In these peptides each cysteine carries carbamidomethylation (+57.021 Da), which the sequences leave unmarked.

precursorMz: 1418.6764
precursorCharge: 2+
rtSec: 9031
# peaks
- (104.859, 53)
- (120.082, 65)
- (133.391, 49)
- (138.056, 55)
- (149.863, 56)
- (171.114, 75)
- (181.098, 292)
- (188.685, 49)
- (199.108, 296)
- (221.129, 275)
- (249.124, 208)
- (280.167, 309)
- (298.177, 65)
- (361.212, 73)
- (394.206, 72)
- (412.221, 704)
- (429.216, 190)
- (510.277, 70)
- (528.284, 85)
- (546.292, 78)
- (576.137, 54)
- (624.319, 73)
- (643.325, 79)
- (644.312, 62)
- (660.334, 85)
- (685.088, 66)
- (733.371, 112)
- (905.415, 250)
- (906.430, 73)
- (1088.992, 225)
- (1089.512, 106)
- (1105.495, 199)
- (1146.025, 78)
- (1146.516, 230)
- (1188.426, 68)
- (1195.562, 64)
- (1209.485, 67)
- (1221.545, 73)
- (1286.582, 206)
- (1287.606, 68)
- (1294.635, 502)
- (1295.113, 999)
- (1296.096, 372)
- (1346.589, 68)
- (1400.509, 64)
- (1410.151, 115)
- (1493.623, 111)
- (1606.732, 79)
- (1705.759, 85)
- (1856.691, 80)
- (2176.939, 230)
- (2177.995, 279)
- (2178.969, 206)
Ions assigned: y3 +VDK (361.212) | y6 +KED (733.371) | y8 +GD (905.415) | y10 +AE (1105.495) | y13 +CQ[Deamidated]V (1493.623) | y14 +I (1606.732) | y20^2 (1088.992) | y21^2 +N (1146.025) | y22^2 +V (1195.562) | b2 +TF (249.124) | b5 +PTV (546.292) | b6 +N (660.334) | b4-H2O (429.216) | b5-H2O (528.284) | a2 (221.129) | precursor-NH3^2 (1410.151) | internal PTV-H2O (280.167) | internal PTV (298.177) | internal PTVN (412.221) | F immonium (120.082)
Peptide call: TFPTVNPSTGEVICQ[Deamidated]VAEGDKEDVDK (0.90)
Modified residues: deamidation on Q15
Error: +9.2 ppm
Intensity explained: 39%
Backbone bonds with an ion: 10 of 25
Protein match: Aldehyde dehydrogenase, mitochondrial (ALDH2, P05091)
Residues: 53-78
Order not shown by the fragments: T1-F2, P3-T4, P7-V12, C14-V16, A17-E18, G19-D20, K21-D23, V24-K26

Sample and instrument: The sample was taken from Homo sapiens. Sample details: method: Q Exactive, LC-MS/MS. Enzymatic digestion was performed using trypsin. Fragmentation mode: HCD.